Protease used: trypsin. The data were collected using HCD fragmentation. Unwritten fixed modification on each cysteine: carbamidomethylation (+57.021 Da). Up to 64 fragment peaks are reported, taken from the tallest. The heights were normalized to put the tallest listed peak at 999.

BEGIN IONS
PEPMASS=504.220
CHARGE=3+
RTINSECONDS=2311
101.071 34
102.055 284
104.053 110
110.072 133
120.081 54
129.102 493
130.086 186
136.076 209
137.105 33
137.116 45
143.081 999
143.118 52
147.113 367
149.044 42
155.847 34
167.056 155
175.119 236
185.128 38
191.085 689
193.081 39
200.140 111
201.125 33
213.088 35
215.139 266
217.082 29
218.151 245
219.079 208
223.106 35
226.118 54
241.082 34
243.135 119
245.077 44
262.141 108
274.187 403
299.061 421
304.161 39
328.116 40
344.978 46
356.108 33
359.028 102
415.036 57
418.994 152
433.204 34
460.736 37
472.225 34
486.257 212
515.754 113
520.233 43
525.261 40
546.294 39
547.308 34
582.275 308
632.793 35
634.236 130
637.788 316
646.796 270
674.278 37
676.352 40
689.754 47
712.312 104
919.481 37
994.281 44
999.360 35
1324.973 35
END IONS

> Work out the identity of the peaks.
| m/z | ion |
|---|---|
| 102.055 | Imm-E |
| 104.053 | Imm-M |
| 129.102 | y1-H2O |
| 130.086 | y1-NH3 |
| 147.113 | y1 |
| 191.085 | a2 |
| 200.140 | y2-H2O |
| 201.125 | y2-NH3 |
| 218.151 | y2 |
| 219.079 | b2 |
| 515.754 | y9-H2O^2+ |
| 547.308 | y5 |
| 582.275 | y10^2+ |
| 637.788 | y11-H2O^2+ |
| 646.796 | y11^2+ |
| 676.352 | y6 |
| 712.312 | y12^2+ |
| 919.481 | y8 |

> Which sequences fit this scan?
* SMEN[Deamidated]EDKEETVAK, probability 0.90